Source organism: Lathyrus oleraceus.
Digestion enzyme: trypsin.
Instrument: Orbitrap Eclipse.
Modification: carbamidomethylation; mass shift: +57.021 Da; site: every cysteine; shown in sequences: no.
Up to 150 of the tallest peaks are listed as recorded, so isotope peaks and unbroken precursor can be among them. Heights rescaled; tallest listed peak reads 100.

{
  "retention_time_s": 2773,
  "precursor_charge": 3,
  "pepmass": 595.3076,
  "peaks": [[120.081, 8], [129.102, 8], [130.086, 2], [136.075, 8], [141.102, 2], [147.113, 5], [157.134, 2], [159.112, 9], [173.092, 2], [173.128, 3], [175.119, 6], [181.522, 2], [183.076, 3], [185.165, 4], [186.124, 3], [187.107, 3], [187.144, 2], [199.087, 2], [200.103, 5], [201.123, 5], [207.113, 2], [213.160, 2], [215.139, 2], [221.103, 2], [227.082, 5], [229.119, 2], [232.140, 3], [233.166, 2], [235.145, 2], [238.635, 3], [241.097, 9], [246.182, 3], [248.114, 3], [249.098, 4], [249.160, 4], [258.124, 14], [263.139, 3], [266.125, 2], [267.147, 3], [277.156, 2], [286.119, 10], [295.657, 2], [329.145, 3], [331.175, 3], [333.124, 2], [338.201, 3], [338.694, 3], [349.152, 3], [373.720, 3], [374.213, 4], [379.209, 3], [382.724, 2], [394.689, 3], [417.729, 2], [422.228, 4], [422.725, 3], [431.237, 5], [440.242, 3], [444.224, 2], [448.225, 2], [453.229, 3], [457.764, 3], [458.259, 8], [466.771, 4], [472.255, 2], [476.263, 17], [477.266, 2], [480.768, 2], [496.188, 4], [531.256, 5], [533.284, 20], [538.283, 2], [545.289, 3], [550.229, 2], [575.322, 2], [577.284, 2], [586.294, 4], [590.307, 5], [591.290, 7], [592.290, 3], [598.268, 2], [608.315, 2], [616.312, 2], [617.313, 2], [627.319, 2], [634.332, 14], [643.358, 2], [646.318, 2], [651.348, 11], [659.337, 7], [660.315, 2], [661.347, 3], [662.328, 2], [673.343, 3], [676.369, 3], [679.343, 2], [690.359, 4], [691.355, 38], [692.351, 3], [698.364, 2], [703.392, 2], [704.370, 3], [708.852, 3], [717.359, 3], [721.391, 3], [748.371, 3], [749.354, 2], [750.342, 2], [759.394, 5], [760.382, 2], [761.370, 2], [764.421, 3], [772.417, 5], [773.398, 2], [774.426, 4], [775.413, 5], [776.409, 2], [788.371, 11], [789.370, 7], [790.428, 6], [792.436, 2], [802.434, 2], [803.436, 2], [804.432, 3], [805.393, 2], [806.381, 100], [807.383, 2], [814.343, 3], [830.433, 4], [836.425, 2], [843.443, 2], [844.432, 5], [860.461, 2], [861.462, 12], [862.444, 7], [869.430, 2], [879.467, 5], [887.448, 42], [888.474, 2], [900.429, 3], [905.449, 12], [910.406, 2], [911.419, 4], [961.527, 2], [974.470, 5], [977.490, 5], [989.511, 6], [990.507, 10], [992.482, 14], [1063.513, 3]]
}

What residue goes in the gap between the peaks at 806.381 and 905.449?
The gap is 99.068, which matches valine (V), residue mass 99.068.

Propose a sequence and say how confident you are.
QHKVDIASVN(deam)GTGPFGR
Confidence: 99%
Could also be: nothing close

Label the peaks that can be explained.
120.08 [immonium F]; 159.11 [int. SV-CO]; 175.12 [y(1)]; 187.11 [int. SV]; 201.12 [int. DI-CO]; 229.12 [int. DI]; 232.14 [y(2)]; 238.64 [y(4)^2+]; 248.11 [b(2)-H2O]; 249.10 [b(2)-NH3]; 266.13 [b(2)]; 267.15 [y(5)^2+]; 295.66 [b(5)-H2O^2+]; 379.21 [y(3)]; 394.69 [y(8)-H2O^2+]; 431.24 [b(8)-H2O^2+]; 440.24 [b(8)^2+]; 444.22 [y(9)-H2O^2+]; 453.23 [y(9)^2+]; 476.26 [y(4)]; 477.27 [y(4) iso1]; 480.77 [b(9)-H2O^2+]; 533.28 [y(5)]; 538.28 [b(10)-H2O^2+]; 590.31 [b(5)-H2O]; 591.29 [b(5)-NH3]; 592.29 [b(5)-NH3 iso1]; 608.32 [b(5)]; 617.31 [y(6)-NH3]; 634.33 [y(6)]; 646.32 [y(13)^2+]; 673.34 [y(7)-H2O]; 691.36 [y(7)]; 703.39 [b(6)-H2O]; 704.37 [b(6)-NH3]; 774.43 [b(7)-H2O]; 775.41 [b(7)-NH3]; 776.41 [b(7)-NH3 iso1]; 788.37 [y(8)-H2O]; 789.37 [y(8)-H2O iso1]; 792.44 [b(7)]; 805.39 [b(16)^2+]; 806.38 [y(8)]; 807.38 [y(8) iso1]; 861.46 [b(8)-H2O]; 862.44 [b(8)-NH3]; 879.47 [b(8)]; 887.45 [y(9)-H2O]; 905.45 [y(9)]; 974.47 [y(10)-H2O]; 992.48 [y(10)]; 1063.51 [y(11)]

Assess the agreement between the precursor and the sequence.
Using the theoretical m/z of 595.3077, one obtains an error of -0.2 ppm.